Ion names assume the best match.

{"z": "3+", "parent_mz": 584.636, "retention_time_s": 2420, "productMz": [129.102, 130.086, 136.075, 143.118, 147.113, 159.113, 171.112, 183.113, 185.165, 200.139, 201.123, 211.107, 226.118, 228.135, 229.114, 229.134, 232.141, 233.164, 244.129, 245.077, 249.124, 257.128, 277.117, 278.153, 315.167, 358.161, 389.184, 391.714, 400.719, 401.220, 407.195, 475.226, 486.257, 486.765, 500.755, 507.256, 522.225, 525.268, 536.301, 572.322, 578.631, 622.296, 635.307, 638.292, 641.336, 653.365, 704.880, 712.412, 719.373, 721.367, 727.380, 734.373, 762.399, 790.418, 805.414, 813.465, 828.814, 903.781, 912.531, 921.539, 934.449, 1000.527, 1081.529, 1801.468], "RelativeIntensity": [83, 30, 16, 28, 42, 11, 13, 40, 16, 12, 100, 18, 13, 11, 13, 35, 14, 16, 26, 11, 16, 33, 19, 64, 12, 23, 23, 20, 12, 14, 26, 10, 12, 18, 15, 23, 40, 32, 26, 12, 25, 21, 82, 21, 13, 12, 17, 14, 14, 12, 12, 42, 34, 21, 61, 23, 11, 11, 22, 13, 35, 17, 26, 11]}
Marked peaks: y1+ +K = 147.11, y2+ +M = 278.15, y3+ +E = 407.20, y4+ +D = 522.23, y5+ +L = 635.31, y6+ +V = 734.37, y7+ +A = 805.41, y8+ +E = 934.45, y9+ +F = 1081.53, y12++ +KAK = 704.88, y13++ +D = 762.40, b2+ +EV = 229.11, y1-H2O+ = 129.10, y1-NH3+ = 130.09, y3-H2O+ = 389.18, b2-H2O+ = 211.11, b5-H2O+ = 525.27, b6-H2O+ = 653.37, b7-H2O++ = 400.72, b9-H2O++ = 500.76, a2+ = 201.12, precursor-H2O+++ = 578.63, int. AV-CO = 143.12, int. AV = 171.11, int. KA = 200.14, int. DK = 244.13, int. DE = 245.08, int. FE-CO = 249.12, int. FE = 277.12, int. DKA = 315.17, int. LDE = 358.16
Match: EVDKAKFEAVLDEMK, firm, 99%
PTMs: none
Formula: C77H126N18O26S
Theoretical neutral mass: 1750.8811 Da
Explained intensity: 63%
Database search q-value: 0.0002
From protein: Pyruvate, phosphate dikinase (ppdK, B0MAG9)
Taxon: Anaerostipes caccae
Stretches of unproven order: E1-V2, K4-K6

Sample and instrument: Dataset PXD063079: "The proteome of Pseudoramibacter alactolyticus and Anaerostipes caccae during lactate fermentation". The study's record names Anaerostipes caccae and Pseudoramibacter alactolyticus. Conditions of this sample: material: cells; time: mid-exponential phase. Peptides were generated by digestion with trypsin. Precursors were fragmented using HCD; instrument: Q Exactive.